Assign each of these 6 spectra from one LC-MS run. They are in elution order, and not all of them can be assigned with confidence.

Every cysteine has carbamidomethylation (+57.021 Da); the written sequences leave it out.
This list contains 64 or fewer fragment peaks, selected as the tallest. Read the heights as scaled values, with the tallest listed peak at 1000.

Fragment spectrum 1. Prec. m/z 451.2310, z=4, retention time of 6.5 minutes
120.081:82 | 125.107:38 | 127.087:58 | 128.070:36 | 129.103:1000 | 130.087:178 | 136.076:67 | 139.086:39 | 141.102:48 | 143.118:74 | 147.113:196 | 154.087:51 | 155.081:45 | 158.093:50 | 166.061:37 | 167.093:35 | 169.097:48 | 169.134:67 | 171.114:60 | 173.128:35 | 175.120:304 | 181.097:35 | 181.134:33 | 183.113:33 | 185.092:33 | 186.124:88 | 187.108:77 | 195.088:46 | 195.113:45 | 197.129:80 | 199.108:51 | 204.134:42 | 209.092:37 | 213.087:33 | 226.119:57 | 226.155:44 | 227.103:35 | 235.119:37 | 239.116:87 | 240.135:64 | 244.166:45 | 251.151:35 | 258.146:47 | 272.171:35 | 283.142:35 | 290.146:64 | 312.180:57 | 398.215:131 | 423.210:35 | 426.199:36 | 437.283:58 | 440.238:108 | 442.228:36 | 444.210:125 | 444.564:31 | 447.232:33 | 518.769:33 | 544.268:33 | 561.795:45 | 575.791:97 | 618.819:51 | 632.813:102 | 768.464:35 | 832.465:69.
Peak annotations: 129.103 = y1-H2O | 130.087 = y1-NH3 | 147.113 = y1 | 240.135 = b2-H2O | 258.146 = b2 | 426.199 = b4-H2O | 444.210 = b4 | 768.464 = y7-CH4SO | 832.465 = y7
Candidates:
1) KEADPEDGKPVM[Oxidation]DKVK, 65%
Measured neutral mass: 1800.895 Da

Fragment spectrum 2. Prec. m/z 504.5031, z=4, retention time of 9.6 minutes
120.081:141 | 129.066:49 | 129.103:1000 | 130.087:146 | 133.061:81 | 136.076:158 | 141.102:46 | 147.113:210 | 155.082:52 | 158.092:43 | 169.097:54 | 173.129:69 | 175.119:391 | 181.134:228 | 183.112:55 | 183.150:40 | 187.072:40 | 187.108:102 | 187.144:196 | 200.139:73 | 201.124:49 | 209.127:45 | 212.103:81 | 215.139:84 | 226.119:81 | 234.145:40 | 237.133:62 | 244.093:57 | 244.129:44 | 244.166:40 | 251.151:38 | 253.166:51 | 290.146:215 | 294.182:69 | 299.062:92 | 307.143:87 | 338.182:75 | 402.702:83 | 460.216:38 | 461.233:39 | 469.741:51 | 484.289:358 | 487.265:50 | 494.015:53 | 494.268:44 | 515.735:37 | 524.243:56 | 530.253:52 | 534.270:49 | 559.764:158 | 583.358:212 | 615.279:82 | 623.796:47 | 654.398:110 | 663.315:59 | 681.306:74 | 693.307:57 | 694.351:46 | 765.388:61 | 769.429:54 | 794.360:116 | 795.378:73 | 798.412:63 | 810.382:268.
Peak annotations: none made
Candidates: no confident match
Measured neutral mass: 2013.983 Da

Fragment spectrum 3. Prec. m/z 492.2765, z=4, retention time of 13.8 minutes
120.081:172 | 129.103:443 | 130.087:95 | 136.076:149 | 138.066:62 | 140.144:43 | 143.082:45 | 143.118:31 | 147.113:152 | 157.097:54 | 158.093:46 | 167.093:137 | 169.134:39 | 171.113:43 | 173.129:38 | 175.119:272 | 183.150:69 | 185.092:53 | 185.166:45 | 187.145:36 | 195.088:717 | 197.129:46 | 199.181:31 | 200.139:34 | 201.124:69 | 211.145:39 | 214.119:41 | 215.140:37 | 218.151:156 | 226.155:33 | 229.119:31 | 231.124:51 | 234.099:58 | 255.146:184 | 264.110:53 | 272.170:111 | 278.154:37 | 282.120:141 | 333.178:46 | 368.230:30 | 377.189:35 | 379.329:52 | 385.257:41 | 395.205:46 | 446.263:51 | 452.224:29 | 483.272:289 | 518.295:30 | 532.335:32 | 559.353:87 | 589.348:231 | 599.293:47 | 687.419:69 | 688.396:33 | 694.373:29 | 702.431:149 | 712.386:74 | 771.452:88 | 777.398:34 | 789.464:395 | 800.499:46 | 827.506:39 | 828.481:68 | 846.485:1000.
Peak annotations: none made
Candidates: no peptide assigned
Measured neutral mass: 1965.077 Da
Part of the spectrum fits: HGSLGFLPR [z=2] - 175.119 = y1 | 195.088 = b2 | 272.170 = y2 | 282.120 = b3 | 385.257 = y3 | 395.205 = b4 | 452.224 = b5 | 589.348 = y5 | 599.293 = b6 | 702.431 = y6 | 789.464 = y7 | 846.485 = y8

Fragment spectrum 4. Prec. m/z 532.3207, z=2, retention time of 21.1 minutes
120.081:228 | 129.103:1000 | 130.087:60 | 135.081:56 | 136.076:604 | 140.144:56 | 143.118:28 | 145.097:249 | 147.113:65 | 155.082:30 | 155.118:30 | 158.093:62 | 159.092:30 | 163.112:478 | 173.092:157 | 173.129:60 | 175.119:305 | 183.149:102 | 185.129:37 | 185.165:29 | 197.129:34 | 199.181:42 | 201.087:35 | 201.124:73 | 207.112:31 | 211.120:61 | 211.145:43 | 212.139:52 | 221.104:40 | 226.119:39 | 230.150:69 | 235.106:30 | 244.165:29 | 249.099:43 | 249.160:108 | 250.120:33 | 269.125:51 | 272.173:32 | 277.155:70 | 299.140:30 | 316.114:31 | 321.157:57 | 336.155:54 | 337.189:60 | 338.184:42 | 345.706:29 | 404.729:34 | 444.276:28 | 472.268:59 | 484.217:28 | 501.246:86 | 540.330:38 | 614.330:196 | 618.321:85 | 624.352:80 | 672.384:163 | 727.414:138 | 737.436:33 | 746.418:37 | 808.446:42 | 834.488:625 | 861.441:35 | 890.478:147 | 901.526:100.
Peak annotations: none made
Candidates: not identified
Measured neutral mass: 1062.627 Da

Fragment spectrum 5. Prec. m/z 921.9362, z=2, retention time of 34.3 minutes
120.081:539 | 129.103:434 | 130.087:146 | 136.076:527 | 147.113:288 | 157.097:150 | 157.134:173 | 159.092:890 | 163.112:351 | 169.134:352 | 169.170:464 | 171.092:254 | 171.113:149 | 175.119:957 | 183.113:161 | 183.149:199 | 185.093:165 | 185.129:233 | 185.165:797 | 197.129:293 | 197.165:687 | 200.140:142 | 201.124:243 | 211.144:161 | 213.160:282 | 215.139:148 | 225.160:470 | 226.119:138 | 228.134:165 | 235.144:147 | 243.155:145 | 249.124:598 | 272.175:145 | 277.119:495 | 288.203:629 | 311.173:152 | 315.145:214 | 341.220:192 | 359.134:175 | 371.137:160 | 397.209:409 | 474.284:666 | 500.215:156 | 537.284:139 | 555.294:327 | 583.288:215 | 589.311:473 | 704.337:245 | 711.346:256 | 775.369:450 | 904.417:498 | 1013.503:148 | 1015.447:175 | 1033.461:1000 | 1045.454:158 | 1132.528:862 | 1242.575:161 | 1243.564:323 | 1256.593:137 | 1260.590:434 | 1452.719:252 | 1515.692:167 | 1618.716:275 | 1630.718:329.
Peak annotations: none made
Candidates: no confident match
Measured neutral mass: 1841.858 Da

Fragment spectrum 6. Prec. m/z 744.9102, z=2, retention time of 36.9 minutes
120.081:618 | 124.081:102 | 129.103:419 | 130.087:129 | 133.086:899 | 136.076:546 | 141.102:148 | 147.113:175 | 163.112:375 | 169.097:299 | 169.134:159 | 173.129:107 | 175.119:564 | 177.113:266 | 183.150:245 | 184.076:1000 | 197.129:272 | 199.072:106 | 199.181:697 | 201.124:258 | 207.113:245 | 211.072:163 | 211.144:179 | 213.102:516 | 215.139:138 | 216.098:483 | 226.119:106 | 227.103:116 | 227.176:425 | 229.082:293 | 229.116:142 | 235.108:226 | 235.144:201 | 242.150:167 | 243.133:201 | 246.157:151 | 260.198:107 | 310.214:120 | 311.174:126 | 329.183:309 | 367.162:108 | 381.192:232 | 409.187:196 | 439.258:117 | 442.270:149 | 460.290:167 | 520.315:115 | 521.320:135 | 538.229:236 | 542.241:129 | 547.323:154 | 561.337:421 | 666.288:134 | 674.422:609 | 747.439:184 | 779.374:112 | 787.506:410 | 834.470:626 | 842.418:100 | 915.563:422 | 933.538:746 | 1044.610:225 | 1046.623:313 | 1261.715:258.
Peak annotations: none made
Candidates: unknown
Measured neutral mass: 1487.806 Da
Part of the spectrum fits: LISQIVSSITASLR [z=2] - 175.119 = y1 | 227.176 = b2 | 547.323 = y5 | 747.439 = y7 | 834.470 = y8 | 933.538 = y9 | 1046.623 = y10 | 1261.715 = y12

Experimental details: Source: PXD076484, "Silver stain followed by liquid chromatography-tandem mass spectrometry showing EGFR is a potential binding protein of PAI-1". organism=Homo sapiens. Sample conditions: strain: Panc-1; material: pancreatic ductal adenocarcinoma cells; treatment: pull-down with bait Flag-PAI-1; extract: anti-Flag immunoprecipitate. The digestion used trypsin. Instrument used: Q Exactive Plus. Fragmentation used: HCD.